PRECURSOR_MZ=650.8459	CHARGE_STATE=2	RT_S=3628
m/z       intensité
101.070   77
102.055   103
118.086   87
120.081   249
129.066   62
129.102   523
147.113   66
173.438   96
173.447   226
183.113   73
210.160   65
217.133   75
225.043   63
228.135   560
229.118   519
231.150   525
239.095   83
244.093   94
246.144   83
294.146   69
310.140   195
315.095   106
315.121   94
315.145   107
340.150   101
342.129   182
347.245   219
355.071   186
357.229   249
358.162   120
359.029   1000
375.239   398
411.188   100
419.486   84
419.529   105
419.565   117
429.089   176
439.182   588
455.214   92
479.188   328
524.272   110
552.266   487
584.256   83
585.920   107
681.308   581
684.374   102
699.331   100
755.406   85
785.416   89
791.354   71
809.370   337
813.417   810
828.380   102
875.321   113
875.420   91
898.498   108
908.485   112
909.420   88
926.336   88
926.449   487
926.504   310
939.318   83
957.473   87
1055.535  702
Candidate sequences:
1. KVFPPDEIEQV 99%
Modified residues: none
Molecular formula: C60H93N13O19
Calculated monoisotopic mass: 1299.6711 Da
Error: +4.7 ppm
Explained intensity: 56%
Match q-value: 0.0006
Protein: Mitochondrial carrier homolog 1 (MTCH1, Q9NZJ7)
Protein positions: 171-181
Organism: Homo sapiens
Precursor neutral mass: 1299.677 Da
Residues the ladder does not order: K1-F3, P4-D6
Peaks accounted for: imm. Q = 101.070 | imm. E = 102.055 | y1 = 118.086 | imm. F = 120.081 | b2-H2O = 210.160 | y2-H2O = 228.135 | y2-NH3 = 229.118 | y2 = 246.144 | internal PPD = 310.140 | internal PDE = 342.129 | a3 = 347.245 | b3-H2O = 357.229 | y3-NH3 = 358.162 | b3 = 375.239 | internal PPDE = 439.182 | internal PDEI = 455.214 | internal PPDEI = 552.266 | internal PDEIE = 584.256 | internal PPDEIE = 681.308 | b6 = 684.374 | a7 = 785.416 | b7 = 813.417 | b8-H2O = 908.485 | y8-NH3 = 909.420 | y8 = 926.449 | b8 = 926.504 | b9 = 1055.535

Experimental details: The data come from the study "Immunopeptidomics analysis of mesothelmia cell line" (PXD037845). In terms of species, the sample is from Homo sapiens. The analysis was done without digesting the sample with a protease. The instrument used was Orbitrap Fusion.